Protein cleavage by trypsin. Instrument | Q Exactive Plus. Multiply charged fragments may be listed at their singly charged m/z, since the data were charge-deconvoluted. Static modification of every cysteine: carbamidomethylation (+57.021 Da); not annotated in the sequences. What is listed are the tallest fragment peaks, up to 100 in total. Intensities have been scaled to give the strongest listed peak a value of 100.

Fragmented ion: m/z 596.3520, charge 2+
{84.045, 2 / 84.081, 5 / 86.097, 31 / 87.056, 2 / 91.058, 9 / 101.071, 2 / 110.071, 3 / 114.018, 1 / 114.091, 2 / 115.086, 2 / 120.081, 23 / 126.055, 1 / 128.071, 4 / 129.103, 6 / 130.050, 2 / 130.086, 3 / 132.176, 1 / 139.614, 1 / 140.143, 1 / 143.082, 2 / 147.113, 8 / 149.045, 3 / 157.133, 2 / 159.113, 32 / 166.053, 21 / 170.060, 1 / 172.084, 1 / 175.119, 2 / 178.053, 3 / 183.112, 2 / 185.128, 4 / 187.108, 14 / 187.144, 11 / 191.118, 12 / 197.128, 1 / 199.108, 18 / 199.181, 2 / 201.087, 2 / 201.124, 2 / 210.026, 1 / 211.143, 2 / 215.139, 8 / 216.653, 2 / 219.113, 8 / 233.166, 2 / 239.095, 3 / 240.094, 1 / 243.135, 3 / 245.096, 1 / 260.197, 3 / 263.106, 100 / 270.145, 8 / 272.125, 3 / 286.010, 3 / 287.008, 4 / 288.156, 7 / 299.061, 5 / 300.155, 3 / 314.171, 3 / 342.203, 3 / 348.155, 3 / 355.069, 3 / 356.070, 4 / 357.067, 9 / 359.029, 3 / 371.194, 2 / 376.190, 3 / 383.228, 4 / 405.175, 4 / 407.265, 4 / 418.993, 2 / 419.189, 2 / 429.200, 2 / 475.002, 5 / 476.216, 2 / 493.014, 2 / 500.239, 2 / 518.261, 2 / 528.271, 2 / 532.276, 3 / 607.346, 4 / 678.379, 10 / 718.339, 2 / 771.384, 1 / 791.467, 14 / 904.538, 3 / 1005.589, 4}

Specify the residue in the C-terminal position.
Lysine, symbol K.

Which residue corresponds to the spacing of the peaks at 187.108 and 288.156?
gap=101.048; residue=threonine (T); residue mass=101.048

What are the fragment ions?
147.113 -> y(1), 260.197 -> y(2), 407.265 -> y(3), 607.346 -> y(5), 678.379 -> y(6), 791.467 -> y(7), 1005.589 -> y(9), 187.108 -> b(2), 288.156 -> b(3), 129.103 -> y(1)-H2O, 130.086 -> y(1)-NH3, 270.145 -> b(3)-H2O, 383.228 -> b(4)-H2O, 159.113 -> a(2), 272.125 -> int. AAE, 348.155 -> int. AEF, 84.045 -> Imm-E-H2O, 84.081 -> Imm-K-NH3, 86.097 -> Imm-L/I, 120.081 -> Imm-F

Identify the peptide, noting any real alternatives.
SVTLLAAEFLK
Posterior probability: 99%
Other contenders: nothing close

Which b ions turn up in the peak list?
b2 and b3.

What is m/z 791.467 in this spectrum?
m/z 791.467 = y(7); the last 7 residues (LAAEFLK), charge 1+.

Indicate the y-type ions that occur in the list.
y1, y2, y3, y5, y6, y7 and y9.

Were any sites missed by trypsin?
None present.